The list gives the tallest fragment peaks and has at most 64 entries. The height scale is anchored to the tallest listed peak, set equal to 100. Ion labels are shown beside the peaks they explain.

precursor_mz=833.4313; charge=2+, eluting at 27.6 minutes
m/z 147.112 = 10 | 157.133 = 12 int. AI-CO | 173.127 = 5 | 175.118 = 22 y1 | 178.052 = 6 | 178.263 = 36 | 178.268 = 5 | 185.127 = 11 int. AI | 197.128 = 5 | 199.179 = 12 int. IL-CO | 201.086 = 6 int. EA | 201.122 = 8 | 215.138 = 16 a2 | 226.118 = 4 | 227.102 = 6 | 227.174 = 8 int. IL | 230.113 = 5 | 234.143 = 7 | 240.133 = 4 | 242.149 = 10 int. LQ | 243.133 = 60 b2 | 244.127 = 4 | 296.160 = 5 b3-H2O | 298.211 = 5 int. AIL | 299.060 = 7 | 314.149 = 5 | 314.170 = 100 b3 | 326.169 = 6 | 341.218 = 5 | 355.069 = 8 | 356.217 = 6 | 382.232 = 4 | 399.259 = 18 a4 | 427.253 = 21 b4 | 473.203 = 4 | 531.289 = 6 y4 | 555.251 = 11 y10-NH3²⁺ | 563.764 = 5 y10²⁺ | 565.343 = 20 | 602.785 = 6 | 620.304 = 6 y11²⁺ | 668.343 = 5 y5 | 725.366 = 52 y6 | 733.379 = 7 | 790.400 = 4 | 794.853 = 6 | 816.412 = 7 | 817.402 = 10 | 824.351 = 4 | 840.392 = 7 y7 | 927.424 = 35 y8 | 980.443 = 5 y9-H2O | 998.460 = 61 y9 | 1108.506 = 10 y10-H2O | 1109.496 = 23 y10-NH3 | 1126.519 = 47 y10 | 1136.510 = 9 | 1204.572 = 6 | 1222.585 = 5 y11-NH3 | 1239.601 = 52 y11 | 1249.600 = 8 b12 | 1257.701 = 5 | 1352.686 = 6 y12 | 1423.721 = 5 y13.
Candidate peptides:
#1 LEAILQASDGHNLER (99%)
Elemental formula: C70H116N22O25 | Precursor error: -0.1 ppm | Matched intensity: 74% | Bonds covered: 12 of 14 | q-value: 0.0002

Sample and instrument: Peptides were generated by digestion with trypsin. MS2 spectra: HCD, acquired on Orbitrap Fusion Lumos.